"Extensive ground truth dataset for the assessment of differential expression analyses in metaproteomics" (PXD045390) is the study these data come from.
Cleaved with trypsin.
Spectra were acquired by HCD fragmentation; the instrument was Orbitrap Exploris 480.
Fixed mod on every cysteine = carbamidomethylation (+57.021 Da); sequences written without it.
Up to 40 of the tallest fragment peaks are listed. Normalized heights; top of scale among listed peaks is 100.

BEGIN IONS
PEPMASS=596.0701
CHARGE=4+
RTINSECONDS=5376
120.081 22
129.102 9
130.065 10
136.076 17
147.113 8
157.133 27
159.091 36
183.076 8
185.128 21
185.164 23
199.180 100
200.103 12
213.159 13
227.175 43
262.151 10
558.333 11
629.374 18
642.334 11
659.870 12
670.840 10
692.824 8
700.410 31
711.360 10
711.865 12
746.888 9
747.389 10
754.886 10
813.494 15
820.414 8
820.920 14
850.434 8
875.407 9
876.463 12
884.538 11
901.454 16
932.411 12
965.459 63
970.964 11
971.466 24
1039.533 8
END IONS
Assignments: 147.113 -> y1; 558.333 -> y5; 629.374 -> y6; 700.410 -> y7; 813.494 -> y8; 884.538 -> y9; 185.128 -> b2; 129.102 -> y1-H2O; 157.133 -> a2; 159.091 -> imm(W)
Possible identities:
#1 IAEAGRPSSLDDVWAIAATGRPK - very likely
Mods: none
Molecular formula: C104H169N31O33
Theoretical neutral mass: 2380.2499 Da
Precursor error: +0.6 ppm
Matched intensity: 26%
Protein match: Type II toxin-antitoxin system prevent-host-death family antitoxin (pRL100008, Q1M8B8)
Protein's organism: Rhizobium johnstonii
Neutral mass: 2380.251 Da
Residues whose order the peaks leave open: I1-A2, E3-W14, T19-P22